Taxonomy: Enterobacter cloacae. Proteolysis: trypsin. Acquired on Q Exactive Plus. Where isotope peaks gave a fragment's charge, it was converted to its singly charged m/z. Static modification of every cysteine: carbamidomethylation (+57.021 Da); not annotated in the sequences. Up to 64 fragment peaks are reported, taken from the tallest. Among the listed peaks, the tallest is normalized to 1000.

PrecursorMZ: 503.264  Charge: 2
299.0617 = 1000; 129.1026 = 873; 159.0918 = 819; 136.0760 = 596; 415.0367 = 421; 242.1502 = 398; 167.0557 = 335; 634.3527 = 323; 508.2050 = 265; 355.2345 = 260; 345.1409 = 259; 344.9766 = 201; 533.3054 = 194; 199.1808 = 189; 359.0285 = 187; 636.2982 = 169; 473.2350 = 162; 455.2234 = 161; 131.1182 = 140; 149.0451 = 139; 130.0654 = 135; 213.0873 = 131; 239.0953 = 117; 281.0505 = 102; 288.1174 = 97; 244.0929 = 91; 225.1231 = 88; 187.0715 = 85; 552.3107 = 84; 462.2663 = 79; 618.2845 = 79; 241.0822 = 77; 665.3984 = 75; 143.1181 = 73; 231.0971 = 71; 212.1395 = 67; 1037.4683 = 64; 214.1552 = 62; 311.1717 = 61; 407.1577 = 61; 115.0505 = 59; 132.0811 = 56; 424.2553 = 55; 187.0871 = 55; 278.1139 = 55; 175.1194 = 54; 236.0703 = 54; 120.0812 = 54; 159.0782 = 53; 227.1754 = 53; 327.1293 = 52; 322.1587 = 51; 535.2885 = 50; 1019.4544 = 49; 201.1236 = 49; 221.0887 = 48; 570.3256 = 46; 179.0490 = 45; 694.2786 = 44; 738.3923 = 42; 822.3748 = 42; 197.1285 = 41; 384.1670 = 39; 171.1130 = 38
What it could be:
- (+42.01)-TDLTASSLR - fairly confident
PTMs: acetylation on the N-terminus | Molecular formula: C41H72N12O17 | Theoretical neutral mass: 1004.5138 Da | Matched intensity: 8% | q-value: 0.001
Marked peaks:
634.3527: y6
533.3054: y5
462.2663: y4
241.0822: b2-H2O
231.0971: a2
175.1194: y1